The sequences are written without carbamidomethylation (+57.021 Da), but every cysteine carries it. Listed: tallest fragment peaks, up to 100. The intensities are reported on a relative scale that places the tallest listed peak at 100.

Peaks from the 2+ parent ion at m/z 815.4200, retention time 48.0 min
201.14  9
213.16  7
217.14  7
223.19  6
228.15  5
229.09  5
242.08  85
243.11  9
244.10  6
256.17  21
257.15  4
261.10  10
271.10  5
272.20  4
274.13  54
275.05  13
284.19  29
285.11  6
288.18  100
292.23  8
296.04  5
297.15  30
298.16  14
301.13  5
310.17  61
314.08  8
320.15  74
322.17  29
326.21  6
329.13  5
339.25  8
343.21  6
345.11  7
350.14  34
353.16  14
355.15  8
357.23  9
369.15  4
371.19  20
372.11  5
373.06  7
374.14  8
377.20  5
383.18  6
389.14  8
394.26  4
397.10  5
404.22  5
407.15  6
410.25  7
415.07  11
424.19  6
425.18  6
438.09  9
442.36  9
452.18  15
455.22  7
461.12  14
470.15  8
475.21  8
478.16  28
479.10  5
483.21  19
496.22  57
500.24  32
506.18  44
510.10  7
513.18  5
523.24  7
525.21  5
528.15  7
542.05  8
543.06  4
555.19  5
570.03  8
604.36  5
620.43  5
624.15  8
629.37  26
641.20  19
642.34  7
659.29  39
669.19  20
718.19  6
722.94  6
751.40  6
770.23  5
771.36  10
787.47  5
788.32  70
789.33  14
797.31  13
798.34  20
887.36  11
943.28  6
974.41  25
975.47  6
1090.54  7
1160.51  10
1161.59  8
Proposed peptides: {"LAGMPWSVPSETLNK": "99%"}
Elemental formula: C73H116N18O22S
Share of listed intensity explained: 24%
Cleavages seen: 10 of 14
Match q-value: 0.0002
Taxon: Bacillus subtilis
Residues the ladder does not order: L1-G3, P9-S10, N14-K15
Peak identities:
b3: 242.08
y2: 261.10
a4: 345.11
b4-18: 355.15
y3-17: 357.23
b4: 373.06
y3: 374.14
b5-18: 452.18
b5: 470.15
y4: 475.21
y5: 604.36
y11^2: 629.37
y7-18: 770.23
y7-17: 771.36
y7: 788.32
y7 isotope: 789.33
y8: 887.36
y9: 974.41
y9 isotope: 975.47
y10: 1160.51
y10 isotope: 1161.59

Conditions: Organism: Bacillus subtilis subsp. subtilis NCIB 3610 = ATCC 6051 = DSM 10. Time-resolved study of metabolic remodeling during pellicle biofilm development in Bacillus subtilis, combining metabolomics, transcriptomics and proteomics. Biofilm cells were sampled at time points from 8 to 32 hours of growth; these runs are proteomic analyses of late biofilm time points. Conditions of this sample: strain: NCIB 3610; material: pellicle biofilm cells; time: 28 h. Enzymatic digestion was performed using trypsin. Spectra were acquired by HCD fragmentation. Fragment m/z values are accurate only to about 0.5.